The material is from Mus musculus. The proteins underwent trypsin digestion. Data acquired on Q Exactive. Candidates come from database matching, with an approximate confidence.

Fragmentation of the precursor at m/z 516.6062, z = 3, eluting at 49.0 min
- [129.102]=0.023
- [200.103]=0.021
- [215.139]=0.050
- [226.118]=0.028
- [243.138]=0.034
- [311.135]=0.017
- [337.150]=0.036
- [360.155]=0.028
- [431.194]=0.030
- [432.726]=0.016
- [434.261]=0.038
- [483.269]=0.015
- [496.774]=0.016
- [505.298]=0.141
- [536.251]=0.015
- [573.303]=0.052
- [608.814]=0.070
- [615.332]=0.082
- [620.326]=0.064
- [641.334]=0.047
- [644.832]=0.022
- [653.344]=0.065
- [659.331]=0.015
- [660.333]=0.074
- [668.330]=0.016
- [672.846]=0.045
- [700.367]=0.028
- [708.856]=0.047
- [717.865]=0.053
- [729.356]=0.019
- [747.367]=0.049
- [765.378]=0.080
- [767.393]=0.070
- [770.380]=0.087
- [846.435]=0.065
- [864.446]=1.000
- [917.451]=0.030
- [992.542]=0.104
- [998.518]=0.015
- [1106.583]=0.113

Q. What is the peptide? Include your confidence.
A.
  IEAQNKPFDAKTSV [confident]

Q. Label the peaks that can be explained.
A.
200.103,internal-AQ
215.139,a2
360.155,internal-PFD
431.194,internal-PFDA
432.726,y8++
434.261,y4
496.774,y9++
505.298,y5
608.814,y11-H2O++
620.326,y6
644.832,y12-NH3++
653.344,y12++
660.333,internal-PFDAKT
708.856,y13-H2O++
717.865,y13++
767.393,y7
846.435,y8-H2O
864.446,y8
992.542,y9
1106.583,y10

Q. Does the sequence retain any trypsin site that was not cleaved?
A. The peptide has 1, after K11.

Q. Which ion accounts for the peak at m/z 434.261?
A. The ion y4 gives the peak at m/z 434.261; it corresponds to the last 4 residues (KTSV), charge 1+.

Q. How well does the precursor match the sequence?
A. Theory gives m/z 516.6070; the error is then -1.5 ppm.

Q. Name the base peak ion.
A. At m/z 864.446 the ion is y8, which denotes the last 8 residues (PFDAKTSV), charge 1+.